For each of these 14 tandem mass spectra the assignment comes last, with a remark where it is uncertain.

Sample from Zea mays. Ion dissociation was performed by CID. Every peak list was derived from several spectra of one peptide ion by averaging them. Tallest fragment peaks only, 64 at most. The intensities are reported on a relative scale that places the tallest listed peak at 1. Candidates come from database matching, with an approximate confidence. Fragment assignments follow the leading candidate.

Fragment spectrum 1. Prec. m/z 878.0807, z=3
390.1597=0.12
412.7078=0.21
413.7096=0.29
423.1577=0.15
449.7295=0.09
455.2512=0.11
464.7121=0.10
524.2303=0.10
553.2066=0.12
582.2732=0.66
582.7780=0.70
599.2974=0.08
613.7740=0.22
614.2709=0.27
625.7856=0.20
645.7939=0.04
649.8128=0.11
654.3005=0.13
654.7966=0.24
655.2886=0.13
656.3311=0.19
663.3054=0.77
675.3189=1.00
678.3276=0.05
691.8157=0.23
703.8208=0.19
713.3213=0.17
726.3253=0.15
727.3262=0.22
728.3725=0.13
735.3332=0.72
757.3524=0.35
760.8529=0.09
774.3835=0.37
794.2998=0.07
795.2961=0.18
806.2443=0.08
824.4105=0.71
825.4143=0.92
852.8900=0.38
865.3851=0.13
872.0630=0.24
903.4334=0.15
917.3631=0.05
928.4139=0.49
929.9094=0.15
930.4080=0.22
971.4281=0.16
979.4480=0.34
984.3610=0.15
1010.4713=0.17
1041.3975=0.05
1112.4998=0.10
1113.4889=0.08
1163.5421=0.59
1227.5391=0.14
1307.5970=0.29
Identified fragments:
675.3189  y7
774.3835  y8
903.4334  y9
1163.5421  y11
582.2732  y11++
625.7856  y12++
1307.5970  y13
654.3005  y13++
760.8529  y15++
852.8900  y17++
757.3524  b6
928.4139  b8
464.7121  b8++
1112.4998  b10
613.7740  b11++
663.3054  b12++
691.8157  b13++
735.3332  b14++
865.3851  b16++
929.9094  b17++
979.4480  b18++
645.7939  y13-NH3++
654.7966  b12-NH3++
726.3253  b14-H2O++
872.0630  prec-H2O+++
390.1597  internal PYE
582.7780  y11++ isotope
614.2709  b11++ isotope
655.2886  b12-NH3++ isotope
930.4080  b17++ isotope
1113.4889  b10 isotope
Best candidate: YHQSLQGNPSNVGSPYEVPSEAGSK
Reliability: 90%
Order taken from the database: Y1-Q6, G7-N8, P9-S10, P15-Y16, P19-K25

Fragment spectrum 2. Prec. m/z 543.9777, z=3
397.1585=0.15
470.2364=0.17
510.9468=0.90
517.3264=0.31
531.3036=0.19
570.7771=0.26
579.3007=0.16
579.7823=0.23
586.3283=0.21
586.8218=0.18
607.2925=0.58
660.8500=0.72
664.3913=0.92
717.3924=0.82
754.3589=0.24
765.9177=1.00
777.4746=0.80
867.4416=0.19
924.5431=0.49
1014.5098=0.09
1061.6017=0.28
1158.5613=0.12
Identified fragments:
517.3264  y5
664.3913  y6
777.4746  y7
924.5431  y8
1061.6017  y9
531.3036  y9++
660.8500  y11++
717.3924  y12++
765.9177  y13++
510.9468  y13+++
586.3283  y10-H2O++
586.8218  y10-NH3++
397.1585  internal MQH
470.2364  internal PIMQ
607.2925  internal PIMQH
754.3589  internal PIMQHF
Best candidate: VPIMQHFLFGSLIK
Reliability: 99%
Order taken from the database: M4-Q5, G10-K14

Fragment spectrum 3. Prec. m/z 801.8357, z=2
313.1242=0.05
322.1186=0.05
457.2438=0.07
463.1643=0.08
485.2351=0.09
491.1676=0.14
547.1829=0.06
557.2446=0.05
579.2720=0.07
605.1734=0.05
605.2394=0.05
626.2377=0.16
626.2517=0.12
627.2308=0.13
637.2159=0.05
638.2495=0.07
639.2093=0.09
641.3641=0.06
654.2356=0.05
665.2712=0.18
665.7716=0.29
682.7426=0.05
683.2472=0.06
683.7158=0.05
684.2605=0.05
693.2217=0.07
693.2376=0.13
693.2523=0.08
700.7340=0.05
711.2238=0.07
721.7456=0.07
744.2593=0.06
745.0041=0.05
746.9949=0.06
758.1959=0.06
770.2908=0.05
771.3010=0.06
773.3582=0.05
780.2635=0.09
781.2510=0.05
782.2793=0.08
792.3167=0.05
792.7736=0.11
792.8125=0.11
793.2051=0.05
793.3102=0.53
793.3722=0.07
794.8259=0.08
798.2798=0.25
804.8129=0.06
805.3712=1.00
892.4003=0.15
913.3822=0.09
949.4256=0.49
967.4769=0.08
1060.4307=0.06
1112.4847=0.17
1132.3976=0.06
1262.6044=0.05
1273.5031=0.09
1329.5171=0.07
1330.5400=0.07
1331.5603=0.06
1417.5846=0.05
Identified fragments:
579.2720  y5
805.3712  y7
892.4003  y8
949.4256  y9
1112.4847  y10
1329.5171  y12
665.2712  y12++
491.1676  b4
654.2356  b5
798.2798  b7
313.1242  b3-H2O
693.2376  b6-H2O
780.2635  b7-H2O
463.1643  a4
626.2377  a5
770.2908  a7
792.8125  prec-H2O++
793.3102  prec-NH3++
627.2308  a5 isotope
665.7716  y12++ isotope
1330.5400  y12 isotope
1331.5603  y12 2nd isotope
Best candidate: WSGC(cam)YGSPEGEAFR
Reliability: 90%
Order taken from the database: W1-S2, G3-C4, P8-E9, G10-R14

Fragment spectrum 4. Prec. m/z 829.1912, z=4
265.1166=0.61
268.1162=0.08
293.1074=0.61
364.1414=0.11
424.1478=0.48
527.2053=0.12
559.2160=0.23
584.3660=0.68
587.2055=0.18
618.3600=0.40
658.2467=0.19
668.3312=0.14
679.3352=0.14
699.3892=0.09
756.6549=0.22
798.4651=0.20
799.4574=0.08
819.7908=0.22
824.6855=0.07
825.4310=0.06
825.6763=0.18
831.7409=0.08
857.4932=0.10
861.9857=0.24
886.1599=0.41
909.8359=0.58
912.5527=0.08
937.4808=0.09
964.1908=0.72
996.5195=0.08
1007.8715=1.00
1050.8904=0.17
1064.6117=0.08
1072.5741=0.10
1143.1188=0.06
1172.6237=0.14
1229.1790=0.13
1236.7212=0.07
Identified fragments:
584.3660  y5
699.3892  y6
798.4651  y7
618.3600  y11++
861.9857  y15++
886.1599  y23+++
909.8359  y24+++
964.1908  y25+++
1007.8715  y26+++
1050.8904  y27+++
293.1074  b2
424.1478  b3
587.2055  b4
658.2467  b5
265.1166  a2
559.2160  a4
824.6855  prec-H2O++++
799.4574  y7 isotope
Best candidate: YEMYASLLSEYLKPDFKPQVIVDPLINK
Reliability: 90%
Order taken from the database: S6-K13, P14-K17, P18-I21, P24-K28

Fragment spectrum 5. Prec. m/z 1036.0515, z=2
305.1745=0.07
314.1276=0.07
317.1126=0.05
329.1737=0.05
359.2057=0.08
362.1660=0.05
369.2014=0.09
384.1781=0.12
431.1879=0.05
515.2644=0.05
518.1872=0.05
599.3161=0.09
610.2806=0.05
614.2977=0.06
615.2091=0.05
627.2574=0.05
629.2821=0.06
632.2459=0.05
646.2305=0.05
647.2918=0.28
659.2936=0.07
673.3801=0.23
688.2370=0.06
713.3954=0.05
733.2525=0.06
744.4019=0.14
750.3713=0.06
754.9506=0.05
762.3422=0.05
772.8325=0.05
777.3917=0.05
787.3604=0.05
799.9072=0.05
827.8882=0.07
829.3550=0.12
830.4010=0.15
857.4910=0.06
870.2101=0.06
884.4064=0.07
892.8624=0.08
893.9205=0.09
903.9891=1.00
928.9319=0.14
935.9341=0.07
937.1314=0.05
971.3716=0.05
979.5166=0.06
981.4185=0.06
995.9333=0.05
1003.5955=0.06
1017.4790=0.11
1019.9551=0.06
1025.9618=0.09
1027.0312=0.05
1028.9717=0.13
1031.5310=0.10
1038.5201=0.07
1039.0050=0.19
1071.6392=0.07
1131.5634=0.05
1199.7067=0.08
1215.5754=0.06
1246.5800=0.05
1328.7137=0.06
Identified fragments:
305.1745  y3
673.3801  y7
744.4019  y8
857.4910  y9
903.9891  y18++
362.1660  b3
647.2918  b6
629.2821  b6-H2O
1027.0312  prec-H2O++
329.1737  internal AVTG
369.2014  internal PAVT
Best candidate: TYPIGDPEVELLAPAVTGTK
Reliability: 90%
Order taken from the database: T1-Y2, I4-D6, P7-L11, P14-T17, G18-K20

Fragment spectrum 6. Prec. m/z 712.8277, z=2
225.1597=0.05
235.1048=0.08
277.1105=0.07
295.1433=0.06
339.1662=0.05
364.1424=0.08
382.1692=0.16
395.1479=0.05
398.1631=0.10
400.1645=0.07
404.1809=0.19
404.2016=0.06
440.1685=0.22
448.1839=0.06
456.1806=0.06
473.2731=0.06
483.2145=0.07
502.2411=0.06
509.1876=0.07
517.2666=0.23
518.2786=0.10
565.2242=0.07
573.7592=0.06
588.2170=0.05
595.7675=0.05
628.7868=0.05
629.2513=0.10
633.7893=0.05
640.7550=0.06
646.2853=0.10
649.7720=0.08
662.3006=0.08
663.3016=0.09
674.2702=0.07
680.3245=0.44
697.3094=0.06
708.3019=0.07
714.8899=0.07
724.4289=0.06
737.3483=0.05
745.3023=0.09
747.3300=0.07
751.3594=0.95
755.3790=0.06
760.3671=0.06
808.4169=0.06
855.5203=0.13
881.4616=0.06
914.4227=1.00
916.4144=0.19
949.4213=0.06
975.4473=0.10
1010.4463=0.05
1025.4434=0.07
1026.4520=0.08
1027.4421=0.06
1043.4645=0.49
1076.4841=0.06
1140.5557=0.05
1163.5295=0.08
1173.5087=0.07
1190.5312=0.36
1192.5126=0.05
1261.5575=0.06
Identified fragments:
404.1809  y3
517.2666  y4
680.3245  y5
751.3594  y6
914.4227  y7
1043.4645  y8
1190.5312  y9
595.7675  y9++
1261.5575  y10
235.1048  b2
382.1692  b3
674.2702  b5
745.3023  b6
663.3016  y5-NH3
1025.4434  y8-H2O
1173.5087  y9-NH3
646.2853  a5
277.1105  internal FE
364.1424  internal EYA
398.1631  internal YAY
440.1685  internal FEY
518.2786  y4 isotope
1026.4520  y8-H2O isotope
1027.4421  y8-H2O 2nd isotope
Best candidate: YAFEYAYLNN(deam)R
Reliability: 75%
Could also be: YAFEYAYLN(deam)NR (25%)

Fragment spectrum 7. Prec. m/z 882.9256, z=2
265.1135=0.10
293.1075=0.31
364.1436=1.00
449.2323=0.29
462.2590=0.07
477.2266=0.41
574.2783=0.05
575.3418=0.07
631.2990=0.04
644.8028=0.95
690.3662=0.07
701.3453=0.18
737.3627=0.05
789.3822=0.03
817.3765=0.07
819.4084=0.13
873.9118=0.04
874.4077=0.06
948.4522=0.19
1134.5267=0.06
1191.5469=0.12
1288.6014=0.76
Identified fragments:
462.2590  y4
575.3418  y5
690.3662  y6
819.4084  y7
948.4522  y8
1134.5267  y9
1191.5469  y10
1288.6014  y11
644.8028  y11++
701.3453  y12++
293.1075  b2
364.1436  b3
477.2266  b4
574.2783  b5
631.2990  b6
817.3765  b7
265.1135  a2
449.2323  a4
789.3822  a7
873.9118  prec-H2O++
874.4077  prec-H2O++ isotope
Best candidate: YEALPGWEEDISSIR
Reliability: 99%
Order taken from the database: Y1-E2, S12-R15

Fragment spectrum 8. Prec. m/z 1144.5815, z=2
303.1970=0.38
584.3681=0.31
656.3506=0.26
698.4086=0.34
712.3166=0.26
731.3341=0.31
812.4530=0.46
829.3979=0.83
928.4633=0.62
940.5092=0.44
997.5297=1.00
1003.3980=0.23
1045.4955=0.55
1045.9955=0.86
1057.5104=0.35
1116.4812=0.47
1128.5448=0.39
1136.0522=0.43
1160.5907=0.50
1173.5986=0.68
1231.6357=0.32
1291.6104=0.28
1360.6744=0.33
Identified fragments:
303.1970  y3
584.3681  y6
698.4086  y8
812.4530  y9
940.5092  y11
997.5297  y12
1160.5907  y13
1231.6357  y14
1360.6744  y15
829.3979  b7
928.4633  b8
1057.5104  b9
1128.5448  b10
1291.6104  b11
712.3166  b6-H2O
1136.0522  prec-NH3++
Best candidate: VLWDSEVVEAYGGANGGPLAGVK
Reliability: 90%
Order taken from the database: V1-V7, G13-A14, P18-A20, G21-K23

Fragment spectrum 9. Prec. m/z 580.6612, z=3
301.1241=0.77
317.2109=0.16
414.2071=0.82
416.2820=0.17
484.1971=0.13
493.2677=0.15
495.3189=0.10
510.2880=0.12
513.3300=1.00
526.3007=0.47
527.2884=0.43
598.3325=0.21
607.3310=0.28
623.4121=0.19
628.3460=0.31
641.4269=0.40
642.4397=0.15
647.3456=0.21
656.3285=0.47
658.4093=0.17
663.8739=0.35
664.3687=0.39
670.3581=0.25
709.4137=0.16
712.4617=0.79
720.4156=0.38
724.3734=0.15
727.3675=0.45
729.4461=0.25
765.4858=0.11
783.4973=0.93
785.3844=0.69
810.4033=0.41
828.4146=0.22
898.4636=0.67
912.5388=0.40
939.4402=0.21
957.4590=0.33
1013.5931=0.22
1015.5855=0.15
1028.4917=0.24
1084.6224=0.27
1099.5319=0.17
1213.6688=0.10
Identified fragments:
317.2109  y3
416.2820  y4
513.3300  y5
641.4269  y6
712.4617  y7
783.4973  y8
912.5388  y9
1013.5931  y10
1084.6224  y11
1213.6688  y12
607.3310  y12++
663.8739  y13++
720.4156  y14++
526.3007  y15+++
301.1241  b2
414.2071  b3
527.2884  b4
656.3285  b5
727.3675  b6
828.4146  b7
957.4590  b8
1028.4917  b9
1099.5319  b10
598.3325  y12-H2O++
810.4033  b7-H2O
939.4402  b8-H2O
628.3460  a5
493.2677  internal HLIE
642.4397  y6 isotope
664.3687  y13++ isotope
Best candidate: YHLIEATEAAKPVLGK
Reliability: 99%
Order taken from the database: L14-K16

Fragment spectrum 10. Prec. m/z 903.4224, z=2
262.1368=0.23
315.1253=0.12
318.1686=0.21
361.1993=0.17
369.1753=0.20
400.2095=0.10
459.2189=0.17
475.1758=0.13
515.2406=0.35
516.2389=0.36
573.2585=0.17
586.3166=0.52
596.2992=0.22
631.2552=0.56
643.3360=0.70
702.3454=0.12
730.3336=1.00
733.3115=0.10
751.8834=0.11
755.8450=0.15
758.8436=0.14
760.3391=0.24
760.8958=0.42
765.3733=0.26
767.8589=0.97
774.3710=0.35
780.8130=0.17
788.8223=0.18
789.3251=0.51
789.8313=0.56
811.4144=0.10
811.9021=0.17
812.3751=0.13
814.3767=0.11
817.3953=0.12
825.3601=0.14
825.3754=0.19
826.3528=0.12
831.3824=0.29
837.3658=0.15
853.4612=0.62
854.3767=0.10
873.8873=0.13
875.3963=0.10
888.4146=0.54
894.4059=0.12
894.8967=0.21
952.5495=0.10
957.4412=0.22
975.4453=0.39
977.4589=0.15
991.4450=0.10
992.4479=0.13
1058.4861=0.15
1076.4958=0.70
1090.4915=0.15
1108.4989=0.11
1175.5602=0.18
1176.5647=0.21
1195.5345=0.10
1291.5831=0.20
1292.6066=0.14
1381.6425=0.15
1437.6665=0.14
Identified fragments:
262.1368  y2
361.1993  y3
586.3166  y5
643.3360  y6
774.3710  y7
888.4146  y8
975.4453  y9
1076.4958  y10
1175.5602  y11
1437.6665  y13
767.8589  y14++
825.3754  y15++
369.1753  b4
516.2389  b5
631.2552  b6
730.3336  b7
831.3824  b8
957.4412  y9-H2O
1058.4861  y10-H2O
758.8436  y14-H2O++
702.3454  a7
894.4059  prec-H2O++
894.8967  prec-NH3++
459.2189  internal PFDV
475.1758  internal DPFD
1176.5647  y11 isotope
Best candidate: VGDPFDVTSNMGPQVDK
Reliability: 99%
Order taken from the database: V1-G2, P13-Q14, D16-K17

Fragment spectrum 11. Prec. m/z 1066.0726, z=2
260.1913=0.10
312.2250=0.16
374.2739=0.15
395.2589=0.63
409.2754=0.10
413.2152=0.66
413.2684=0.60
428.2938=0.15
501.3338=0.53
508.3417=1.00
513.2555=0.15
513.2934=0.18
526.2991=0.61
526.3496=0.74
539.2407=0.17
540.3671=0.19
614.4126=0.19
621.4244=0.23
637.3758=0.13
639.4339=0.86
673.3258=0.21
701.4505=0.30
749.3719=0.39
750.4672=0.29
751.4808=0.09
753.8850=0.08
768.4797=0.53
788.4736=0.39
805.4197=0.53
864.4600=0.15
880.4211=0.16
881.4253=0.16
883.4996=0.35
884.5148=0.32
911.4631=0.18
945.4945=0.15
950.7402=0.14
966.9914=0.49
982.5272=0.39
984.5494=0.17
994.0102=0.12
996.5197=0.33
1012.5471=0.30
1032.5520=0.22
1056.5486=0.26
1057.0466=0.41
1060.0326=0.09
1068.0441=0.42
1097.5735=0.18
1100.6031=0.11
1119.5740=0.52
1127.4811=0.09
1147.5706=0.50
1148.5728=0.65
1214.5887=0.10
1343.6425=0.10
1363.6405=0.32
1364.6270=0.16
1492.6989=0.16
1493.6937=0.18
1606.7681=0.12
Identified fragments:
260.1913  y2
501.3338  y4
614.4126  y5
701.4505  y6
788.4736  y7
1032.5520  y9
1119.5740  y10
1363.6405  y12
1492.6989  y13
966.9914  y17++
312.2250  b3
413.2684  b4
526.3496  b5
639.4339  b6
768.4797  b7
883.4996  b8
1012.5471  b9
1214.5887  b11
1343.6425  b12
673.3258  y12-H2O++
395.2589  b4-H2O
508.3417  b5-H2O
621.4244  b6-H2O
750.4672  b7-H2O
984.5494  a9
1057.0466  prec-H2O++
751.4808  b7-H2O isotope
884.5148  b8 isotope
1364.6270  y12 isotope
1493.6937  y13 isotope
Best candidate: VVLTILEDESDESSLQLIK
Reliability: 99%
Order taken from the database: Q16-L17, I18-K19

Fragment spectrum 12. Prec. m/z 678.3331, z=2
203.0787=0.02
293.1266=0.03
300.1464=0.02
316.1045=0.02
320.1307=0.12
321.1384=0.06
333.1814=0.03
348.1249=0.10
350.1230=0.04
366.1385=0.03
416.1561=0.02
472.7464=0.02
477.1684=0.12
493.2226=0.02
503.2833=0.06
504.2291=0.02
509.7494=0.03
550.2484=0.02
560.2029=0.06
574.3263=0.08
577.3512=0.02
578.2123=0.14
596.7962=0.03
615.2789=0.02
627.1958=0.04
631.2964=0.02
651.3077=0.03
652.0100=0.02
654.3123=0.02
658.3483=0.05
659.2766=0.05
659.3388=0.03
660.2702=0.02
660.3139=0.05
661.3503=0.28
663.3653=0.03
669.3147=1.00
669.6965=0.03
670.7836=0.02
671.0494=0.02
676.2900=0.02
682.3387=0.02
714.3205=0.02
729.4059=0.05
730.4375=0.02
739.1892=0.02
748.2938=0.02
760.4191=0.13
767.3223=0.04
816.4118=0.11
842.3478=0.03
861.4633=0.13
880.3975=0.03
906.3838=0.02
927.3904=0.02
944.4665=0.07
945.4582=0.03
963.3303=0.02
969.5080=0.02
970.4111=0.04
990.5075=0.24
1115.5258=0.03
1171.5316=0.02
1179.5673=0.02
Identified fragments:
333.1814  y3
503.2833  y5
574.3263  y6
661.3503  y7
760.4191  y8
861.4633  y9
990.5075  y10
366.1385  b2
348.1249  b2-H2O
477.1684  b3-H2O
578.2123  b4-H2O
906.3838  b8-H2O
669.3147  prec-H2O++
493.2226  internal YETV
Best candidate: W(ox)YETVSAAVASR
Reliability: 99%
Order taken from the database: W1-Y2, A8-V9, A10-R12

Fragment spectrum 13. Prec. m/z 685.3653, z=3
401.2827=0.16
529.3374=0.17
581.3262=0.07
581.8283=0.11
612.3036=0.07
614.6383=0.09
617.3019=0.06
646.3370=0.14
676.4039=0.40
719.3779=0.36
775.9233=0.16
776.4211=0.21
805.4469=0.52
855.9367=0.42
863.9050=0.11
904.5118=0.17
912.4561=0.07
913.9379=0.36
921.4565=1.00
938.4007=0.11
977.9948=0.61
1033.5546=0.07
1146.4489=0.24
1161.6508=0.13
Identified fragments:
401.2827  y3
529.3374  y4
676.4039  y5
805.4469  y6
904.5118  y7
1033.5546  y8
1161.6508  y9
581.3262  y9++
719.3779  y11++
775.9233  y12++
855.9367  y13++
921.4565  y14++
614.6383  y14+++
977.9948  y15++
617.3019  b5
912.4561  y14-H2O++
776.4211  y12++ isotope
Best candidate: VLMC(cam)LFEKEVEFQLIR
Reliability: 99%
Order taken from the database: F6-E7, L14-R16

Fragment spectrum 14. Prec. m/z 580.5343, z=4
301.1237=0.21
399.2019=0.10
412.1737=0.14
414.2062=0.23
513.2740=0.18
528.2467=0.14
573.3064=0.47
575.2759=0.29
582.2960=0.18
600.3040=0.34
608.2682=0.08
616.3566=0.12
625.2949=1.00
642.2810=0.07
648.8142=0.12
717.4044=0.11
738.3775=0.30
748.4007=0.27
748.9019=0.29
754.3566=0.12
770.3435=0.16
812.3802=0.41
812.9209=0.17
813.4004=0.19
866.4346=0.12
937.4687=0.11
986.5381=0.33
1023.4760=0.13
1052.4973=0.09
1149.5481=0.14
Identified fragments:
399.2019  y3
528.2467  y4
625.2949  y5
738.3775  y6
866.4346  y7
937.4687  y8
1052.4973  y9
1149.5481  y10
575.2759  y10++
648.8142  y11++
754.3566  y13++
301.1237  b2
414.2062  b3
513.2740  b4
600.3040  b5
812.3802  b7
1023.4760  b9
608.2682  y5-NH3
582.2960  b5-H2O
412.1737  internal PDAQ
642.2810  internal PNFPDA
Best candidate: YHIVSPDPNFPDAQLPESHR
Reliability: 99%
Order taken from the database: Y1-H2, P6-D7, P8-N9, S18-R20